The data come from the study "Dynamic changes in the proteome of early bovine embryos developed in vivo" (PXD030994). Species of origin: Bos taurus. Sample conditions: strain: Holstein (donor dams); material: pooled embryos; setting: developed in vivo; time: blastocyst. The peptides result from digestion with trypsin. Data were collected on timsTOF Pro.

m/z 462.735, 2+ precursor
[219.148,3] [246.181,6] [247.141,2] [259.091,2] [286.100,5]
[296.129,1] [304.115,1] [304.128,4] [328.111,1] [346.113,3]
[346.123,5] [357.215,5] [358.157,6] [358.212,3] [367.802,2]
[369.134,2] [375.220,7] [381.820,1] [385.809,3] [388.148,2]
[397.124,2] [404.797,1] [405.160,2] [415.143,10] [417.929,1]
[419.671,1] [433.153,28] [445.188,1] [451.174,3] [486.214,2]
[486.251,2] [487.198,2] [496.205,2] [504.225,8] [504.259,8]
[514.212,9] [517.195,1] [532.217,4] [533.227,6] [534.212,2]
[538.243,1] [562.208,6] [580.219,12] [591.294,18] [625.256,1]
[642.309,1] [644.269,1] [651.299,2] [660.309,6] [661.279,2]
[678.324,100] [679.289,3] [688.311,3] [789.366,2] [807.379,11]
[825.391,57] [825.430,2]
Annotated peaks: y6 (678.324), y7 (825.391), int. SSEE (433.153), y5 (591.294), y7-H2O (807.379), y4 (504.259), y3 (375.220), y6-H2O (660.309), int. EEV (358.157), y2 (246.181), int. SEE (346.123), y3-H2O (357.215), b6 (679.289), a2 (219.148), int. EE (259.091), y4-H2O (486.251), b2 (247.141), b6-H2O (661.279), int. SEEV (445.188), int. SEE-H2O (328.111)
Best hit: VFSSEEVK
Assignment confidence: firm
Alternatives: none
Modifications: none
Formula: C41H65N9O15
Calculated monoisotopic mass: 923.4600 Da
Bonds covered: 6 of 7
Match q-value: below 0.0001
Protein: Protein-arginine deiminase (PADI6, A0AAA9TGP5)
Position in protein: 170-177
Taxon: Bos taurus
Measured neutral mass: 923.455 Da
Residues the ladder does not order: V7-K8